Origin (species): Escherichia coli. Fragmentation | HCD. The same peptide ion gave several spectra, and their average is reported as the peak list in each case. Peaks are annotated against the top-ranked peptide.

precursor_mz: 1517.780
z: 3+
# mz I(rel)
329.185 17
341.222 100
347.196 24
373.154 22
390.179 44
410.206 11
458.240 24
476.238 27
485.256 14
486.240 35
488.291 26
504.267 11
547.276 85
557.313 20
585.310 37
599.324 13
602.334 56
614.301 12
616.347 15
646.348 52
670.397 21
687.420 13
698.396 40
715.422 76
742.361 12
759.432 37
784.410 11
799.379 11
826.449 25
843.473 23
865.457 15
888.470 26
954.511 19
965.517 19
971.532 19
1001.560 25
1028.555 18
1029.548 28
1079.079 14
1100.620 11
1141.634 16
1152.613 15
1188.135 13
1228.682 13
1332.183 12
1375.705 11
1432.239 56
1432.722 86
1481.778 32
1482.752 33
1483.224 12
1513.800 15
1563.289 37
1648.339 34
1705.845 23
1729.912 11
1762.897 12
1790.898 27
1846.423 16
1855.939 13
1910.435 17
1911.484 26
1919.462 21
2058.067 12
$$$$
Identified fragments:
ion	m/z
y3	347.196
y4	476.238
y5	547.276
y6	646.348
y7	759.432
y8	888.470
y9	1001.560
y10	1100.620
y11	1228.682
y15	1729.912
y15(2+)	865.457
y17(2+)	965.517
y18	2058.067
y18(2+)	1029.548
y19(2+)	1079.079
y20(2+)	1152.613
y21(2+)	1188.135
y27(2+)	1432.239
y28(2+)	1481.778
y29(2+)	1563.289
y31(2+)	1648.339
y32(2+)	1705.845
y34(2+)	1790.898
b3	341.222
b4	488.291
b5	602.334
b6	715.422
b7	843.473
b8	971.532
b9	1028.555
b10	1141.634
y3-18	329.185
y35-17(2+)	1846.423
y36-17(2+)	1910.435
b5-17	585.310
b6-17	698.396
b7-17	826.449
b8-17	954.511
a6	687.420
internal QFN	390.179
y27(2+) isotope	1432.722
Plausible peptides:
1) LVQFNIQQGIDGLYVGGSTGEAFVQSLSEREQVLEIVAEEAK (99%)
Formula: C201H320N52O68 | Calculated monoisotopic mass: 4550.3181 Da | Cleavages seen: 27 of 41 | Taxon: Escherichia coli